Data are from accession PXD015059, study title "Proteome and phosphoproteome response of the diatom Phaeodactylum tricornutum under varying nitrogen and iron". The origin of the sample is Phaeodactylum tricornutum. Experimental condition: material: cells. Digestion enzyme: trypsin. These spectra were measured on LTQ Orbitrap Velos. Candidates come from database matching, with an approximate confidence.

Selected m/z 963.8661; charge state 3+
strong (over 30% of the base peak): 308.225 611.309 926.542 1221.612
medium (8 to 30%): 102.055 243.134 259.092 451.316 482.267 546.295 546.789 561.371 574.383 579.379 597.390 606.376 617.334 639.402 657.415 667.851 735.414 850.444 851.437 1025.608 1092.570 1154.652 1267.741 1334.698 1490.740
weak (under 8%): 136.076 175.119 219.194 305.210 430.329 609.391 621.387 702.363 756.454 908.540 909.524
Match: [+304.2054]-TTVEDIEELSSLLQ[+0.9840]VPLVAGTVNR picked at isotope +1 (confidence 90%)
Share of listed intensity explained: 56%; Bonds covered: 13 of 23; Source protein: Eukaryotic translation initiation factor 6 (EIF6, B7FP24); Position in protein: 165-188
Fragment ions: 102.06 Imm-E; 175.12 y1; 243.13 internal IE; 259.09 internal EE; 305.21 cleaved tag; 546.30 y5; 606.38 b3; 617.33 y6; 735.41 b4; 850.44 b5; 926.54 y9; 1025.61 y10; 1092.57 b7; 1154.65 y11; 1221.61 b8; 1267.74 y12; 1334.70 b9; 1490.74 b11-H2O